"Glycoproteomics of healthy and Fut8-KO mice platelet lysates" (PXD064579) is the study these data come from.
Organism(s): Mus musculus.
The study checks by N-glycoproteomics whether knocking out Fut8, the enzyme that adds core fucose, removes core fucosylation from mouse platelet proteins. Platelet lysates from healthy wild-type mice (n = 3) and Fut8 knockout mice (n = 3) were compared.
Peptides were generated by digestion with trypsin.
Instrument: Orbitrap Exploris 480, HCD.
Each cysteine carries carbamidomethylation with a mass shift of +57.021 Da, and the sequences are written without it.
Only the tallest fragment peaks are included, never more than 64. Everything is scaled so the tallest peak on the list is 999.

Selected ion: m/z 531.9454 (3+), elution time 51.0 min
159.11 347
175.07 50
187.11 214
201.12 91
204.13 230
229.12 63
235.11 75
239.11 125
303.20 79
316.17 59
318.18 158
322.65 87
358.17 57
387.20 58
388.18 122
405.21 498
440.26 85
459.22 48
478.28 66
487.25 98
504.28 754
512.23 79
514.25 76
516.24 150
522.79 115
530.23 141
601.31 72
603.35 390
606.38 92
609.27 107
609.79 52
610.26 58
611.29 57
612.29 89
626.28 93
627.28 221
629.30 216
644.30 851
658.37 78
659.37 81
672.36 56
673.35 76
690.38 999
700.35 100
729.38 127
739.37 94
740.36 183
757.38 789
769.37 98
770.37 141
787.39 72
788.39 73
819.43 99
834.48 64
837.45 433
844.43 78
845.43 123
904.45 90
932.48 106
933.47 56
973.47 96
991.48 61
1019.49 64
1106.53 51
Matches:
* KDNTGQIFSVVSNGK 99%
PTMs: none | Molecular formula: C68H112N20O24 | Monoisotopic mass: 1592.8158 Da | Bonds covered: 11 of 14 | Protein: Thrombospondin-1 (Thbs1, P35441) | Measured neutral mass: 1592.814 Da | Order taken from the database: K1-N3, G14-K15
Peak assignments:
159.11 347 ?
175.07 50 ?
187.11 214 y2-NH3
201.12 91 ?
204.13 230 y2
229.12 63 ?
235.11 75 int. FS
239.11 125 ?
303.20 79 ?
316.17 59 ?
318.18 158 y3
322.65 87 b6(2+)
358.17 57 b3
387.20 58 y4-H2O
388.18 122 y4-NH3
405.21 498 y4
440.26 85 ?
459.22 48 b4
478.28 66 ?
487.25 98 y5-NH3
504.28 754 y5
512.23 79 ?
514.25 76 ?
516.24 150 b5
522.79 115 ?
530.23 141 ?
601.31 72 ?
603.35 390 y6
606.38 92 ?
609.27 107 ?
609.79 52 ?
610.26 58 ?
611.29 57 ?
612.29 89 ?
626.28 93 b6-H2O
627.28 221 b6-NH3
629.30 216 ?
644.30 851 b6
658.37 78 ?
659.37 81 ?
672.36 56 ?
673.35 76 y7-NH3
690.38 999 y7
700.35 100 ?
729.38 127 a7
739.37 94 b7-H2O
740.36 183 b7-NH3
757.38 789 b7
769.37 98 ?
770.37 141 ?
787.39 72 ?
788.39 73 ?
819.43 99 y8-H2O
834.48 64 ?
837.45 433 y8
844.43 78 ?
845.43 123 ?
904.45 90 b8
932.48 106 ?
933.47 56 ?
973.47 96 b9-H2O
991.48 61 b9
1019.49 64 ?
1106.53 51 ?